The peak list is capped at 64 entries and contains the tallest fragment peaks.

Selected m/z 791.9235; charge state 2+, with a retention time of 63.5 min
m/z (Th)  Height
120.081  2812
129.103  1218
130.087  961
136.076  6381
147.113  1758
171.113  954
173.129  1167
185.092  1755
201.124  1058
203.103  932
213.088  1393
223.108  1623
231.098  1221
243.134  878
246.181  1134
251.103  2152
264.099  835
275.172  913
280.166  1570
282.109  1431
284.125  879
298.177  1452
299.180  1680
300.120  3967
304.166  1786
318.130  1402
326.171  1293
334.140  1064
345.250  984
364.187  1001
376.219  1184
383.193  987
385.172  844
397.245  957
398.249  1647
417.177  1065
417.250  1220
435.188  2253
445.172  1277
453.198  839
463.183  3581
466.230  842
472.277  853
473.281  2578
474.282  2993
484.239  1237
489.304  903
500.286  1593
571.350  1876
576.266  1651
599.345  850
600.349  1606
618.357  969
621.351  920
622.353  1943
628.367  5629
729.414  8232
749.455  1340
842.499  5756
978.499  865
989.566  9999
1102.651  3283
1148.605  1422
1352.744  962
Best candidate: unknown
Neutral mass: 1581.832 Da

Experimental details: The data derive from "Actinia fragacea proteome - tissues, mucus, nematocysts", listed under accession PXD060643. The biological source of the sample is Actinia fragacea. Conditions of this sample: extract: SDT buffer protein extract, trypsin digest. The sample was digested using trypsin. MS/MS on Q Exactive HF, fragmentation by HCD.